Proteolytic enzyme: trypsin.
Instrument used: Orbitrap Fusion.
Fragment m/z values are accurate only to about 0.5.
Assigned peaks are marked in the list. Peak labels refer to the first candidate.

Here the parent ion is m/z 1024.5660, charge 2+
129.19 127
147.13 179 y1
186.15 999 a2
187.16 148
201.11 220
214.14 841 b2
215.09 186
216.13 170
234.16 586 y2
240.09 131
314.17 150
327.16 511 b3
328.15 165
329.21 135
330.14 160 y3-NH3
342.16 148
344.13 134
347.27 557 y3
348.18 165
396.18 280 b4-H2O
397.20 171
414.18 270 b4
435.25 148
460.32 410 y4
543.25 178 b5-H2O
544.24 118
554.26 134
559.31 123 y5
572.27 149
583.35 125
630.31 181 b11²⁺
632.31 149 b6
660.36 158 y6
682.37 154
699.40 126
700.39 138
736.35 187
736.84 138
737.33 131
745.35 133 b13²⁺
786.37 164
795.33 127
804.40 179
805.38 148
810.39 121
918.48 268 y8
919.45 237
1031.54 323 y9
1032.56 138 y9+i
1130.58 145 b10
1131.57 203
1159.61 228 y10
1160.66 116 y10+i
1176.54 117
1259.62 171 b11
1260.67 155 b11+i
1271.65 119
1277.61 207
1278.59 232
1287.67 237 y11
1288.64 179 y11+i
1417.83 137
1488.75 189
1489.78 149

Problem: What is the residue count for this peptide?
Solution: The peptide is 18 residues long.

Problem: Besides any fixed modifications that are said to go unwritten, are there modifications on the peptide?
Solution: No, none.

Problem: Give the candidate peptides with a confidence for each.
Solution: NVLSFAEQKLEETVLLSK [99%]

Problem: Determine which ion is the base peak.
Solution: m/z: 186.15 | Ion: a2 | Description: the first 2 residues (NV), charge 1+, minus CO

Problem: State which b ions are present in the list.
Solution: b2, b3, b4, b6, b10, b11 and b13.

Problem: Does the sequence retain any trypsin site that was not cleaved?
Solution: 1 missed, following K9.

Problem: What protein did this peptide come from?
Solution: 5-methyltetrahydropteroyltriglutamate--homocysteine methyltransferase (metE, Q117R7), residues 338 to 355.